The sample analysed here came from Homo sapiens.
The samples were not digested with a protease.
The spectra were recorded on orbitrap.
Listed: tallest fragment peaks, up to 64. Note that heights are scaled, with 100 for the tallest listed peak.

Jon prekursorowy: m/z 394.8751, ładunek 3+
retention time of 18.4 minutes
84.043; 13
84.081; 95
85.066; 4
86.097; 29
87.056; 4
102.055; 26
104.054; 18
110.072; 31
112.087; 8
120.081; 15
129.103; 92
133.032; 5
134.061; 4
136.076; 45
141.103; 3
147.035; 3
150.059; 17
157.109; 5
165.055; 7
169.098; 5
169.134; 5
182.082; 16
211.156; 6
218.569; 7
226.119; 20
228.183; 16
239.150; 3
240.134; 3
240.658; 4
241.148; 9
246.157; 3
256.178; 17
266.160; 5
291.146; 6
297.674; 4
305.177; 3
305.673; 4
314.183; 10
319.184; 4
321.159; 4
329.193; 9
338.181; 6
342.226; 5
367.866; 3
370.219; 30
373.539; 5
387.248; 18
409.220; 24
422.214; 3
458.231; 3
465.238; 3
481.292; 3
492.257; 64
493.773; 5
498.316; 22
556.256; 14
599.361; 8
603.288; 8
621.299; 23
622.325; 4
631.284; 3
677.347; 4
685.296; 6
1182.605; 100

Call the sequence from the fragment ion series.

Converting the precursor at m/z 394.8751 (3+) to neutral mass gives 1181.603 Da.

y-ion series, C-terminus onward, starting at 19.018 (water plus a proton):
y1 182.082: +163.064 = Y
y2 338.181: +156.099 = R
y3 409.220: +71.039 = A
y4 556.256: +147.036 = M(+15.99)
y5 685.296: +129.040 = E
From the last y ion to the intact peptide (MH+): 497.31 = an unassigned stretch

b series | from N-terminus | start H+ (1.007):
b2 256.178: +255.171 = possibly R + V (order not shown)
b3 370.219: +114.041 = N
b4 498.316: +128.097 = K

Partial sequence: [255.171 Da]NKEM[Oxidation]ARY.

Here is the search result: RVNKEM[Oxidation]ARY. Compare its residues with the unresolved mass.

- RV: calculated 255.170, observed 255.171
Total: 1181.598 Da calculated, 1181.603 Da from the precursor.

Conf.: 0.99
Ion assignments: imm. E-H2O 84.043, imm. K-NH3 84.081, imm. N 87.056, imm. E 102.055, imm. M 104.054, imm. R-NH3 112.087, imm. Y 136.076, y1+ 182.082, a2+ 228.183, b2-NH3+ 239.150, b4-H2O++ 240.658, b4-NH3++ 241.148, b2+ 256.178, b5-H2O++ 305.177, b5-NH3++ 305.673, b5++ 314.183, y2-NH3+ 321.159, y2+ 338.181, a3+ 342.226, b3+ 370.219, p-CH4SO+++ 373.539, y3+ 409.220, b4-NH3+ 481.292, y4-CH4SO+ 492.257, b4+ 498.316, y4+ 556.256, y5-CH4SO+ 621.299, y5+ 685.296, p+ 1182.605